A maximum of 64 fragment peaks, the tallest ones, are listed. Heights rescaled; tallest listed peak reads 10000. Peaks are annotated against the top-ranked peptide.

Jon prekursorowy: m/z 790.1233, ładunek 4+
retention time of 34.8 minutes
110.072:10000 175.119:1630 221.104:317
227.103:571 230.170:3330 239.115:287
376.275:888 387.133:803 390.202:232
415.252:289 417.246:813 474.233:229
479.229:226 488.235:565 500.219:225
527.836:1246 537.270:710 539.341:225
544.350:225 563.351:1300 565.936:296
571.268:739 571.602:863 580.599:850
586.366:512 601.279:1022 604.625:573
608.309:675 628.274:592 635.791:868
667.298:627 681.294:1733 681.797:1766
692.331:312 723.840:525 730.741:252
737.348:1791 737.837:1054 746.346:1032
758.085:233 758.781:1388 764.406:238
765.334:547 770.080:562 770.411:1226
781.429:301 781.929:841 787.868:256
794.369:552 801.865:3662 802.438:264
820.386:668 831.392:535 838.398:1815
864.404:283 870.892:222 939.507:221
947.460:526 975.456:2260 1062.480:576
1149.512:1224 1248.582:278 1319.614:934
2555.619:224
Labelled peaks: 175.119 [y1] | 417.246 [y3] | 831.392 [y7] | 1062.480 [y10] | 1149.512 [y11] | 1248.582 [y12] | 1319.614 [y13] | 390.202 [b1] | 537.270 [b2] | 608.309 [b3] | 737.348 [b4] | 838.398 [b5] | 975.456 [b6] | 488.235 [b6++] | 601.279 [b8++] | 681.294 [b9++] | 737.837 [b10++] | 801.865 [b11++] | 580.599 [b12+++] | 820.386 [b5-H2O] | 479.229 [b6-H2O++] | 947.460 [a6] | 221.104 [internal-TH-H2O] | 227.103 [internal-PE] | 239.115 [internal-TH] | 387.133 [internal-PEC(+57.02)] | 500.219 [internal-PEC(+57.02)L] | 628.274 [internal-PEC(+57.02)LQ] | 765.334 [internal-PEC(+57.02)LQH] | 110.072 [imm(H)] | 230.170 [cleaved tag] | 681.797 [b9++ isotope]
Possible sequences:
- (+229.16)-C(+57.02)FAETHPEC(+57.02)LQHVAVSSGSGQNDLER (confidence 0.98)
Modifications: a TMT 6/10/11-plex tag on the N-terminus, carbamidomethylation on C1 and carbamidomethylation on C9; Elemental formula: C128[13C]4H206N39[15N]O46S2; Matched intensity: 70%; Bonds covered: 18 of 25; Observed mass: 3156.464 Da; Order not shown by the fragments: P7-E8, S17-S19, G20-D23, L24-E25

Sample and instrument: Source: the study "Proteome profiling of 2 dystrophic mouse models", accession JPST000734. Organism of origin: Mus musculus. Experimental condition: strain: C57BL/6 background; material: tibialis anterior muscle; health: mixed: healthy and Duchenne muscular dystrophy models; time: 16 weeks of age; multiplexed genotypes: wild type, mdx, mdx52 (3 mice each); fraction: IEF fraction 71. Proteolysis: trypsin. Instrument = Q Exactive; fragmentation = HCD.